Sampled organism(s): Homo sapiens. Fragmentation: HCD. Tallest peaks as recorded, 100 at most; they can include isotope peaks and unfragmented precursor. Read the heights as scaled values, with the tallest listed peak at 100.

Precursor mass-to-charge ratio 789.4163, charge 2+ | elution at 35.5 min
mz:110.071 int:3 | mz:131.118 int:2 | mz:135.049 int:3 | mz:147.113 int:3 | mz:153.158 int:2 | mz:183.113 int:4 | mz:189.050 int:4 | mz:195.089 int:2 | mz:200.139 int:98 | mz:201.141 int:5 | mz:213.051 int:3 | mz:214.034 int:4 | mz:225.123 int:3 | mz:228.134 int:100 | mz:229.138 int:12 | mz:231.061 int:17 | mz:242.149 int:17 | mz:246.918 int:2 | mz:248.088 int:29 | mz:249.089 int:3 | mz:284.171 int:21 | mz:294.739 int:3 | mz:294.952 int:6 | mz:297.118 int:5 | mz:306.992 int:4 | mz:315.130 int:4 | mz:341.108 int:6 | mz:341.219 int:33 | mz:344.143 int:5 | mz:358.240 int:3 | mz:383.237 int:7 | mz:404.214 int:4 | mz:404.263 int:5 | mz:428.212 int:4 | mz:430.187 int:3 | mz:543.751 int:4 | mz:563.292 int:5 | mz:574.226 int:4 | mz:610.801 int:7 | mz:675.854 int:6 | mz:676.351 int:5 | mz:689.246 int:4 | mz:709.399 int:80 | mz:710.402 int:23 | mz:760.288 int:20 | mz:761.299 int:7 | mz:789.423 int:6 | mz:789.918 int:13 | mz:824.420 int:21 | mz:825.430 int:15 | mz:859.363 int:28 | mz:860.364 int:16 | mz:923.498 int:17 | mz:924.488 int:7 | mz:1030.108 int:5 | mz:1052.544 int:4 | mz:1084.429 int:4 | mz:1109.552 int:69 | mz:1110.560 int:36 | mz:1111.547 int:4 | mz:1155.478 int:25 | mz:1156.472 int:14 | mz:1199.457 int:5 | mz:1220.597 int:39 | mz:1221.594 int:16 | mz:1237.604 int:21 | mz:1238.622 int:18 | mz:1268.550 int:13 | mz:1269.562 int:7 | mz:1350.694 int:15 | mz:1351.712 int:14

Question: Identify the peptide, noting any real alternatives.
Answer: NIIQGEVDPTQVHK
Match probability: 99%

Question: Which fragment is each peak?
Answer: 228.134 = b2+, 200.139 = a2+, 709.399 = y6+, 1109.552 = y10+, 1220.597 = y11-NH3+, 1110.560 = y10+ isotope, 341.219 = b3+, 710.402 = y6+ isotope, 284.171 = y2+, 1237.604 = y11+, 824.420 = y7+, 923.498 = y8+, 242.149 = IQ internal, 1221.594 = y11-NH3+ isotope, 825.430 = y7+ isotope, 1350.694 = y12+, 229.138 = b2+ isotope, 383.237 = y3+, 610.801 = y11-NH3++, 675.854 = y12++, 676.351 = y12++ isotope, 297.118 = QGE-H2O internal, 201.141 = a2+ isotope, 563.292 = PTQVH internal, 344.143 = EVD internal, 315.130 = QGE internal, 1052.544 = y9+, 428.212 = IQGE internal, 110.071 = Imm-H, 147.113 = y1+